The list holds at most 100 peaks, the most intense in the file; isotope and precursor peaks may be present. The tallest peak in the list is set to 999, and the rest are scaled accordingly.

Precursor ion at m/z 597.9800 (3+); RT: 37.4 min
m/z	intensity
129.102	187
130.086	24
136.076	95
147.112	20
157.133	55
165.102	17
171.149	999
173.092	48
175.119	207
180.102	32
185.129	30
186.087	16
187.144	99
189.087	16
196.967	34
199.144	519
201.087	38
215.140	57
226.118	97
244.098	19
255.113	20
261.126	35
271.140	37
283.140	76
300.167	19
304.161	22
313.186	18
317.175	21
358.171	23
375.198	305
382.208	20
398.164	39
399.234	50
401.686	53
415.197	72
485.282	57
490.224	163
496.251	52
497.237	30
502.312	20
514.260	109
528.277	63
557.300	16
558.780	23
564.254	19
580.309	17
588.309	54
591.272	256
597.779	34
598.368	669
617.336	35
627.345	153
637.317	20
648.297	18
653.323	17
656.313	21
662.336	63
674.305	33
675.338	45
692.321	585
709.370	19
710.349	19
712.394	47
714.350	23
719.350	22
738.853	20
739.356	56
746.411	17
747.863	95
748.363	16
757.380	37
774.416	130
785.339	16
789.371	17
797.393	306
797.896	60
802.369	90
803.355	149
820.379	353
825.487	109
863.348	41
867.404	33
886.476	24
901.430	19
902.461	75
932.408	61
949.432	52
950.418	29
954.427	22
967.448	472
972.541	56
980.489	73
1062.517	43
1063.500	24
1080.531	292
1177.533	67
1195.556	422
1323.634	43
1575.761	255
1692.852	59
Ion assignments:
  175.12 y1 +R
  304.16 y2 +E
  375.20 y3 +A
  490.22 y4 +D
  591.27 y5 +T
  692.32 y6 +T
  820.38 y7 +Q
  967.45 y8 +F
  1080.53 y9 +L
  1195.56 y10 +D
  662.34 y11(2+) +K
  719.35 y12(2+) +N
  747.86 y13(2+) +G
  797.39 y14(2+) +V
  1692.85 y15 +V
  199.14 b2 +VV
  712.39 b7
  825.49 b8 +L
  972.54 b9 +F
  709.37 b13(2+)
  358.17 y3-NH3
  674.31 y6-H2O
  802.37 y7-H2O
  803.36 y7-NH3
  401.69 y7-H2O(2+)
  949.43 y8-H2O
  950.42 y8-NH3
  1062.52 y9-H2O
  1063.50 y9-NH3
  653.32 y11-H2O(2+)
  710.35 y12-H2O(2+)
  738.85 y13-H2O(2+)
  739.36 y13-NH3(2+)
  1575.76 y14-H2O
  171.15 a2
  173.09 AE-CO internal
  201.09 AE internal
  271.14 VGN internal
  300.17 GNK internal
  399.23 VGNK internal
  748.36 y13(2+) isotope
  797.90 y14(2+) isotope
Rank 1: VVVGNKDLFQTTDAER
Estimated probability: 99%
Modified residues: none
Chemical formula: C77H126N22O27
Calculated mass: 1790.9163 Da
Precursor error: +1.1 ppm
Share of listed intensity explained: 67%
From protein: Phosphoacetylglucosamine mutase (SMACR_05188, A0A8S8ZSI7)
Protein positions: 466-481
Organism: Sordaria macrospora
Neutral mass: 1790.918 Da
Order taken from the database: none

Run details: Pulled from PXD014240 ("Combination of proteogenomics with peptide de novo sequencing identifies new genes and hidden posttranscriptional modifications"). Derived from Sordaria macrospora. Proteolysis: trypsin.